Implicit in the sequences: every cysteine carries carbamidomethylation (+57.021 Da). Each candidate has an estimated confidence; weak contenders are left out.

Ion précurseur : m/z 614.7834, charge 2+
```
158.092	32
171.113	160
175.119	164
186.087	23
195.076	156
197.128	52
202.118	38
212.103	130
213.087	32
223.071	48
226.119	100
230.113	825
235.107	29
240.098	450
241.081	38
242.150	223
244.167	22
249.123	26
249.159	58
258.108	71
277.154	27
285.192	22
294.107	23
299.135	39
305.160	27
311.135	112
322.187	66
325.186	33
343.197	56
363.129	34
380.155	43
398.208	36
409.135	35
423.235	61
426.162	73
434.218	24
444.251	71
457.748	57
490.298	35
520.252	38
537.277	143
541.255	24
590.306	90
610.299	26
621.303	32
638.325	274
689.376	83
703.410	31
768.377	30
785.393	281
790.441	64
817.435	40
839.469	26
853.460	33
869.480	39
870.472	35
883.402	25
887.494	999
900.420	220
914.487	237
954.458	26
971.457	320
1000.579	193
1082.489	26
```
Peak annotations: 175.12 is y1, 322.19 is y2, 423.24 is y3, 537.28 is y4, 638.33 is y5, 785.39 is y6, 900.42 is y7, 971.46 is y8, 258.11 is b2, 158.09 is y1-NH3, 305.16 is y2-NH3, 520.25 is y4-NH3, 621.30 is y5-NH3, 1082.49 is y9-NH3, 541.26 is y9-H2O++, 240.10 is b2-H2O, 241.08 is b2-NH3, 311.14 is b3-H2O, 426.16 is b4-H2O, 230.11 is a2, 249.12 is FT internal
Call: EQADFTNTFR
Estimated confidence: 99%
PTMs: none; Matched intensity: 48%; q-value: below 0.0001; Species: Ruegeria pomeroyi; Measured neutral mass: 1227.552 Da
Probable co-eluting peptide: GLAAPQVGVMQR (2+), giving 171.11 is b2, 242.15 is b3, 434.22 is y3, 590.31 is y5, 689.38 is y6, 817.44 is y7, 914.49 is y8

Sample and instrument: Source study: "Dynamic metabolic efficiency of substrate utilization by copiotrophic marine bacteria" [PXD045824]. Species listed for the study: Alteromonas macleodii and Ruegeria pomeroyi DSS-3. Sample details: strain: DSS-3; material: cells; medium: glucose + acetate. The digesting enzyme was trypsin. Acquisition instrument: Orbitrap Fusion.